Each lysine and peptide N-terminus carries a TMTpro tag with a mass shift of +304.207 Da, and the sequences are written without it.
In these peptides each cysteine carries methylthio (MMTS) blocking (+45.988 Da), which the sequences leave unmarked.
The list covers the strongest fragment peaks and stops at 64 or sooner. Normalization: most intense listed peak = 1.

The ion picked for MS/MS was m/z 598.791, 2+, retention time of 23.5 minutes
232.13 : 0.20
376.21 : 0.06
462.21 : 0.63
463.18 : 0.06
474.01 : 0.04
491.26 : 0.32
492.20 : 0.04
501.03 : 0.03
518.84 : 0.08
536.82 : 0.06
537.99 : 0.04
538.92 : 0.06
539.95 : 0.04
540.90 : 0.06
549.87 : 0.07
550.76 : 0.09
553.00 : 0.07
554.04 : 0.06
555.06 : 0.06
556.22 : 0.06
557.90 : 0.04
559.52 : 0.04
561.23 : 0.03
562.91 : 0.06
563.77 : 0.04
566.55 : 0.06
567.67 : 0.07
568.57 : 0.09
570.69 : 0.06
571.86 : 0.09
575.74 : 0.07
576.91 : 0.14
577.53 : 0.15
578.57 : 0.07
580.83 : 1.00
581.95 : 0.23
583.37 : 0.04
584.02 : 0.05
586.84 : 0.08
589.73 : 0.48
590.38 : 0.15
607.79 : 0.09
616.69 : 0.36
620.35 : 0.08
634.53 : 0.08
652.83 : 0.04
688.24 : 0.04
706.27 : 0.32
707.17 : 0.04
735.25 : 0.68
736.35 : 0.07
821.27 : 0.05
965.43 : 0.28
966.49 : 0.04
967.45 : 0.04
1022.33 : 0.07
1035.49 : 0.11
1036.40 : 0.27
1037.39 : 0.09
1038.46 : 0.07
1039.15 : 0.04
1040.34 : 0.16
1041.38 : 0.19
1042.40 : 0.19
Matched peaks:
* 232.13 = y2
* 462.21 = y4
* 706.27 = y6
* 821.27 = y7
* 376.21 = b1
* 491.26 = b2
* 620.35 = b3
* 735.25 = b4
* 965.43 = b6
* 1022.33 = b7
* 688.24 = y6-H2O
* 589.73 = p-H2O++
* 492.20 = b2 isotope
* 707.17 = y6 isotope
* 736.35 = b4 isotope
* 966.49 = b6 isotope
Peptide matches:
- ADEDTEGR	0.99
Modifications: only the fixed ones | Chemical formula: C41[13C]7H78N12[15N]2O21 | Calculated mass: 1195.5641 Da | Backbone bonds with an ion: 6 of 7 | Protein match: Calmodulin-regulated spectrin-associated protein 1 (CAMSAP1, Q5T5Y3) | Order not fixed by the main ion series: T5-E6

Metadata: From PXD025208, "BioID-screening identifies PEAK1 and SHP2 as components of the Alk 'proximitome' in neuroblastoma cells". This one is from Homo sapiens. Recorded for this sample: strain: neuroblastoma cell line expressing inducible ALK-BirA*; material: cells; extract: streptavidin pull-down of biotinylated proteins. Digestion protease: trypsin. Fragment spectra were generated by CID and measured on Orbitrap Fusion Lumos. Expect fragment mass errors of up to 0.5 m/z.